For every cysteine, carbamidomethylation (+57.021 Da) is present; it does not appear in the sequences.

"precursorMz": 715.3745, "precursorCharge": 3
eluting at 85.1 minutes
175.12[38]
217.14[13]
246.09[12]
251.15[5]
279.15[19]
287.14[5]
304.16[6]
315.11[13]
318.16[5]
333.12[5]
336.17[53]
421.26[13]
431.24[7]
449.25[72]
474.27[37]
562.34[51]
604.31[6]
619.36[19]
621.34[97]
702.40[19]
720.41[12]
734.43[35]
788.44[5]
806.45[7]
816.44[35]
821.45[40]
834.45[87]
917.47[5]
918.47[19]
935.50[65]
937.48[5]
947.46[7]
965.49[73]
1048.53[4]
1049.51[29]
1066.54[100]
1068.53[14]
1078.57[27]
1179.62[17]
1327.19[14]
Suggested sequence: (fo)-LHGLIGTNMIMNSIFGLER
Probability: 90%
Monoisotopic mass: 2143.0918 Da; Error: +4.6 ppm; Share of listed intensity explained: 94%; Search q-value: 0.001; Source protein: Cyclic di-AMP receptor B (darB, O31698); Species: Bacillus subtilis; Precursor neutral mass: 2143.102 Da; Residues the ladder does not order: L1-H2, G16-L17
What each peak is:
- y1, 175.12
- y2, 304.16
- y4, 474.27
- y5, 621.34
- y6, 734.43
- y7, 821.45
- y8, 935.50
- y9, 1066.54
- y10, 1179.62
- b2, 279.15
- b3, 336.17
- b4, 449.25
- b5, 562.34
- b6, 619.36
- b7, 720.41
- b8, 834.45
- b9, 965.49
- b10, 1078.57
- y2-NH3, 287.14
- y5-NH3, 604.31
- y8-NH3, 918.47
- y9-H2O, 1048.53
- y9-NH3, 1049.51
- b3-H2O, 318.16
- b4-H2O, 431.24
- b7-H2O, 702.40
- b8-H2O, 816.44
- a2, 251.15
- a4, 421.26
- a8, 806.45
- int(NM), 246.09
- int(MNS-H2O), 315.11
- int(MNS), 333.12

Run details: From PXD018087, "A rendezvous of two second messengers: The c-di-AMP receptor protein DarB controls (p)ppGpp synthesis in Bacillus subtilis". Sample: Bacillus subtilis subsp. subtilis str. 168. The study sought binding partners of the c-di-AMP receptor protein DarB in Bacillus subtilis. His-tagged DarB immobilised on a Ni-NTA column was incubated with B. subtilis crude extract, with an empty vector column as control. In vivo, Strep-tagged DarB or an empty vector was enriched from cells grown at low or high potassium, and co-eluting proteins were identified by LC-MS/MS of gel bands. Recorded for this sample: strain: 168; material: affinity pull-down eluate; extract: SDS-PAGE gel band, in-gel trypsin digest. Protease for the digest: trypsin. Fragmentation was carried out by HCD.